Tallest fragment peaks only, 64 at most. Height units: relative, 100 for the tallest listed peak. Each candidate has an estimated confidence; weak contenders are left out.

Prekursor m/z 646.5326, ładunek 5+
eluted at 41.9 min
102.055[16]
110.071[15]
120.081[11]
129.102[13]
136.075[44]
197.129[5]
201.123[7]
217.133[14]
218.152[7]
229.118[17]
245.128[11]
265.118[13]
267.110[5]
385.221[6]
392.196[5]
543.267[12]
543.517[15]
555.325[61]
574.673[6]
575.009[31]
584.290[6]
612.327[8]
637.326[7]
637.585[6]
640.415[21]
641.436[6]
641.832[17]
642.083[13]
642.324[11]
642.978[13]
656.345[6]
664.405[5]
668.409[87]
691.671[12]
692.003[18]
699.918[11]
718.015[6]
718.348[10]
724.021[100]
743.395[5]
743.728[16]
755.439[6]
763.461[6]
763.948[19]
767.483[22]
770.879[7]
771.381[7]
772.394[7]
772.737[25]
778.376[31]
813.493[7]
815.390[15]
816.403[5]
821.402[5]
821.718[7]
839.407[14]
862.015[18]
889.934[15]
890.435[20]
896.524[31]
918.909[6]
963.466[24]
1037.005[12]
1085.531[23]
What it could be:
* RLDLGIVEYPFFTHNDLDRLSDAWHAK	very high, 99%
Formula: C148H218N40O42 | Explained intensity: 66% | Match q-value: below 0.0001 | Protein: Beta-lactamase domain protein (Amuc_1883, B2UN86) | Protein positions: 107-133 | Organism: Akkermansia muciniphila | Residues the ladder does not order: R1-D3, L4-G5, N15-D16, L17-D22, A23-H25, A26-K27
Identified fragments: 102.055 = E immonium, 110.071 = H immonium, 120.081 = F immonium, 129.102 = y1-H2O, 136.075 = Y immonium, 201.123 = y2-NH3, 217.133 = internal PF-CO, 218.152 = y2, 229.118 = internal LD, 245.128 = internal PF, 385.221 = b3, 392.196 = internal PFF, 555.325 = b5, 612.327 = y5, 640.415 = a6, 656.345 = y11++, 668.409 = b6, 691.671 = y17+++, 692.003 = y17+++ isotope, 724.021 = y18+++, 767.483 = b7, 770.879 = y13++, 771.381 = y13++ isotope, 778.376 = y19+++, 839.407 = y14++, 889.934 = y15++, 890.435 = y15++ isotope, 896.524 = b8, 963.466 = y16++, 1037.005 = y17++, 1085.531 = y18++

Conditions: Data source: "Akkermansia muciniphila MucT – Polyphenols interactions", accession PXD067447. organism=Akkermansia muciniphila ATCC BAA-835. Experimental condition: strain: MucT (ATCC BAA-835); material: cells; medium: basal medium; treatment: vehicle control; time: 21 h. Peptides were generated by digestion with trypsin. Fragmentation: HCD; instrument: Orbitrap Exploris 480.